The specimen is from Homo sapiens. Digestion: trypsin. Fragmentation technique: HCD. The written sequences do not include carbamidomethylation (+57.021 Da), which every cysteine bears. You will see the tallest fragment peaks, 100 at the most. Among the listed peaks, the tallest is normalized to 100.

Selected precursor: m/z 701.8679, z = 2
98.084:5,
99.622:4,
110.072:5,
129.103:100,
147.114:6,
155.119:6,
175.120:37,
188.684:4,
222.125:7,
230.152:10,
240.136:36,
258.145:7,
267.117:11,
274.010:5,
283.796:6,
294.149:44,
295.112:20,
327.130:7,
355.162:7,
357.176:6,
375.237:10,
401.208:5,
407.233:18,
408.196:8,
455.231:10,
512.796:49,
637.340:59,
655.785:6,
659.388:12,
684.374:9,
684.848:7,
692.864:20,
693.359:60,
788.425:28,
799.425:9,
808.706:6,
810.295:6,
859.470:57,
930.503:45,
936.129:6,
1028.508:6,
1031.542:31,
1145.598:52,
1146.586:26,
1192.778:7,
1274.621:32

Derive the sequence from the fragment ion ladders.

The precursor's neutral mass is 1401.721 Da, given m/z 701.8679 and charge 2+.

Stepping through the y ions from the C-terminus, beginning from water plus a proton (19.018):
y1 175.120: +156.102 = R
y3 375.237: +200.117 = a mass that would fit L/I + S, or T + V
y(n) 659.388: +284.151 = a mass that would fit Q + R
y(n) 788.425: +129.037 = E
y(n) 859.470: +71.045 = A
y(n) 930.503: +71.033 = A
y(n) 1031.542: +101.039 = T
y(n) 1145.598: +114.056 = N
y(n) 1274.621: +129.023 = E
From the final y ion to the whole peptide (MH+): 128.11 = K

The b ions, taken from the N-terminus, build up from a proton (1.007):
b2 258.145: +257.138 = a mass that would fit E + K, or R + T
b(n) 1028.508: +770.363 = residues not identified by this step
From the final b ion to the full peptide (MH+, water subtracted): 356.21 = residues not identified by this step

What the steps support is KENTAAE<gap 284.151><gap 200.117>R; they leave the rest open.

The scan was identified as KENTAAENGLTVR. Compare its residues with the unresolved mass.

284.151 = NGL (calculated 284.148)
200.117 = TV (calculated 200.116)
Its calculated mass is 1401.721 Da, and the precursor gives 1401.721.

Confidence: 0.99
Annotated peaks:
ion	m/z
y1+	175.120
a2+	230.152
b2-H2O+	240.136
b2+	258.145
b3-NH3+	355.162
y3+	375.237
b4-H2O+	455.231
y6+	659.388
precursor-H2O++	692.864
precursor-NH3++	693.359
y7+	788.425
y8+	859.470
y9+	930.503
b10+	1028.508
y10+	1031.542
y11+	1145.598
y12+	1274.621